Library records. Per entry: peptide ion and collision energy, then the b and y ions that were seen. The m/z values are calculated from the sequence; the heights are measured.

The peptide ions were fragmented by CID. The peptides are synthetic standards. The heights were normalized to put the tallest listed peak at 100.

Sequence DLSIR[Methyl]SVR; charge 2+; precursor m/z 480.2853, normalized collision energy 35
175.119	4	y1
229.118	2	b2
316.150	1	b3
322.714	1	y5++
361.219	3	y3
366.230	4	y6++
422.772	100	y7++
599.351	1	b5
785.452	8	b7

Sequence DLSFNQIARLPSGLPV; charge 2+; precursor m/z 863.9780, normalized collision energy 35
328.223	2	y3
569.329	37	y6
628.343	1	b11++
682.413	17	y7
700.370	12	b13++
705.320	2	b6
706.406	2	y13++
749.922	3	y14++
756.912	100	b14++
805.438	7	b15++
818.404	5	b7
838.515	18	y8
889.441	4	b8
909.552	14	y9
1022.636	5	y10
1045.542	20	b9
1150.694	2	y11
1158.627	70	b10
1264.737	2	y12
1342.711	4	b12
1399.733	4	b13
1512.817	70	b14

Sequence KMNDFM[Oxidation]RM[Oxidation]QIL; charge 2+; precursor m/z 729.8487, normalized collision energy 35
245.186	1	y2
260.143	2	b2
373.245	1	y3
374.186	2	b3
412.212	1	y6++
470.212	5	b7++
485.746	1	y7++
489.213	36	b4
520.280	3	y4
543.260	6	y8++
600.281	18	y9++
607.759	19	b9++
636.281	4	b5
664.301	100	b10++
665.801	81	y10++
676.381	7	y5
783.316	2	b6
823.416	5	y6
939.418	2	b7
970.485	32	y7
1085.512	4	y8
1086.453	5	b8
1199.555	10	y9
1330.595	7	y10

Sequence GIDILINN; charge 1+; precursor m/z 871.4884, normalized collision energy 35
286.140	2	b3
360.188	3	y3
399.224	18	b4
473.272	12	y4
512.308	52	b5
586.356	4	y5
625.392	100	b6
701.383	6	y6
739.435	37	b7
814.467	4	y7

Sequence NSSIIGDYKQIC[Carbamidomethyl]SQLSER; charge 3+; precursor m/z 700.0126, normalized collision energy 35
202.082	2	b2
252.642	4	y4++
289.114	3	b3
304.162	1	y2
360.188	1	y6++
391.194	7	y3
402.198	7	b4
440.203	5	y7++
489.748	1	b9++
496.745	3	y8++
504.278	6	y4
515.282	10	b5
553.777	5	b10++
560.774	3	y9++
572.304	2	b6
610.320	7	b11++
624.822	20	y10++
632.336	4	y5
690.335	8	b12++
706.354	5	y11++
719.368	9	y6
733.851	2	b13++
763.867	6	y12++
792.378	80	y13++
797.880	3	b14++
848.920	100	y14++
850.394	20	b8
854.422	5	b15++
879.399	15	y7
897.938	2	b16++
905.462	33	y15++
948.978	41	y16++
962.459	2	b17++
978.489	2	b9
992.483	4	y8
1106.548	3	b10
1219.632	1	b11

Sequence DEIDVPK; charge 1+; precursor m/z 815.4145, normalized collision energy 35
244.166	39	y2
245.077	24	b2
343.234	25	y3
358.161	21	b3
458.261	13	y4
473.188	100	b4
571.345	35	y5
572.256	53	b5
669.309	4	b6
700.388	45	y6

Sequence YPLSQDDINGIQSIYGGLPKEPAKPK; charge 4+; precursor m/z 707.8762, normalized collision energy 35
374.207	2	b3
447.774	1	y8++
504.316	2	y9++
532.827	17	y10++
538.307	9	y15+++
540.350	2	y5
561.338	11	y11++
576.001	6	y16+++
589.298	2	b5
595.009	6	y17+++
633.023	7	y18+++
642.869	51	y12++
669.393	3	y6
670.718	3	y19+++
699.411	37	y13++
742.927	50	y14++
747.402	1	y21+++
790.088	1	y22+++
806.956	100	y15++
819.352	9	b7
856.794	2	y24+++
863.499	3	y16++
892.009	10	y17++
894.541	2	y8
932.436	10	b8
949.031	8	y18++
1046.479	4	b9
1103.500	21	b10
1216.584	5	b11

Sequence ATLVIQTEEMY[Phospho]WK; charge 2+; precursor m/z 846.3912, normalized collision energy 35
286.176	13	b3
333.192	25	y2
385.245	60	b4
498.329	41	b5
533.701	3	y7++
576.222	83	y3
597.730	5	y8++
626.387	27	b6
654.273	9	y9++
703.807	24	y10++
707.262	38	y4
727.435	24	b7
760.349	50	y11++
810.873	34	y12++
836.305	25	y5
856.477	8	b8
965.347	35	y6
985.520	15	b9
1066.395	98	y7
1116.561	41	b10
1194.454	28	y8
1307.538	100	y9
1359.590	33	b11
1406.606	19	y10
1519.690	3	y11
1545.670	10	b12